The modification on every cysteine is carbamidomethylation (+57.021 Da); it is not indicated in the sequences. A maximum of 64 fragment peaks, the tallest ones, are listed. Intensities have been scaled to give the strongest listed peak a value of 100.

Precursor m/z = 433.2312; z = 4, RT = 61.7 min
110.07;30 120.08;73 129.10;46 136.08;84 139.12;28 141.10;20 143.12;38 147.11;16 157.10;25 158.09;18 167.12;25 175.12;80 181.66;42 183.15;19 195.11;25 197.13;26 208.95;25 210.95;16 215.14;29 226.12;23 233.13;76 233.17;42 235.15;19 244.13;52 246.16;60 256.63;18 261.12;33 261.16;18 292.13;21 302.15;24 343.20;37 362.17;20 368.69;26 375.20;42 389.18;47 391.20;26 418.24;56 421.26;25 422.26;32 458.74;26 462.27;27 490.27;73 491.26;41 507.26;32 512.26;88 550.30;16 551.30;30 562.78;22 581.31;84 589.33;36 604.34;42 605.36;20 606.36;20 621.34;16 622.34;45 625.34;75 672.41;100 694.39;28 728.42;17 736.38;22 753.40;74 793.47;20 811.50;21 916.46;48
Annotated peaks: 175.12: y1 +R; 246.16: y2 +A; 375.20: y3 +E; 512.26: y4 +H; 256.63: y4++; 625.34: y5 +I; 753.40: y6 +Q; 916.46: y7 +Y; 458.74: y7++; 507.26: y8++ +P; 244.13: b2 +KD; 391.20: b3 +F; 490.27: b4 +V; 589.33: b5 +V; 158.09: y1-NH3; 736.38: y6-NH3; 368.69: y6-NH3++; 562.78: y9-NH3++; 226.12: b2-H2O; 462.27: a4; 233.13: internal-PY-CO; 261.12: internal-PY; 292.13: internal-YQ; 389.18: internal-QPY; 110.07: immonium H; 120.08: immonium F; 136.08: immonium Y
Sequence: KDFVVQPYQIHEAR
Chance of being right: 99%
Theoretical neutral mass: 1728.8948 Da | Mass error: +0.5 ppm

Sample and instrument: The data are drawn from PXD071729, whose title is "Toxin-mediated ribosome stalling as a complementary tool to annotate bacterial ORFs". The sample under study is from Mycobacterium tuberculosis H37Rv. Protein digestion was performed with trypsin. Which instrument? Orbitrap Eclipse.